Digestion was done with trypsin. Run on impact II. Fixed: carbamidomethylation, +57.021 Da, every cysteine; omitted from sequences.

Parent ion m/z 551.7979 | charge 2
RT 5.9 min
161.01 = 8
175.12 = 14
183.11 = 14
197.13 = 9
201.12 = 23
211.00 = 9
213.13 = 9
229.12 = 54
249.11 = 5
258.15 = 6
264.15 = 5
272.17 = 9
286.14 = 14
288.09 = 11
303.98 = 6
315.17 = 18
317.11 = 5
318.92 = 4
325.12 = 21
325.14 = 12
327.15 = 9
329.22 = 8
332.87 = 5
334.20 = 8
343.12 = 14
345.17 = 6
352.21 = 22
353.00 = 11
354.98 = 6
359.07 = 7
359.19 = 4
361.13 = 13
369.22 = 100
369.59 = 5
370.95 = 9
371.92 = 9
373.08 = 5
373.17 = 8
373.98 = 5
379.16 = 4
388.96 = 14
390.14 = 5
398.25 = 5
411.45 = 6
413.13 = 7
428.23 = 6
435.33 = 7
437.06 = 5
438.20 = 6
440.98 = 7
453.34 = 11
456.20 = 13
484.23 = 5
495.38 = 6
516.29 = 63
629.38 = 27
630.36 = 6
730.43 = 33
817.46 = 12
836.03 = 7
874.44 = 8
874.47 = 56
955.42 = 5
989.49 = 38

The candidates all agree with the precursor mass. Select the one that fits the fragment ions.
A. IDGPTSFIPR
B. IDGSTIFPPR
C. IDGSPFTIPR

Chosen: B (IDGSTIFPPR).

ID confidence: almost certain
Annotated peaks:
- y1, 175.12
- a2, 201.12
- b2, 229.12
- y2, 272.17
- b3, 286.14
- a4, 345.17
- internal-DGST, 361.13
- y3, 369.22
- b4, 373.17
- b5-H2O, 456.20
- y4, 516.29
- y5, 629.38
- y6, 730.43
- y7, 817.46
- y8, 874.47
- y9, 989.49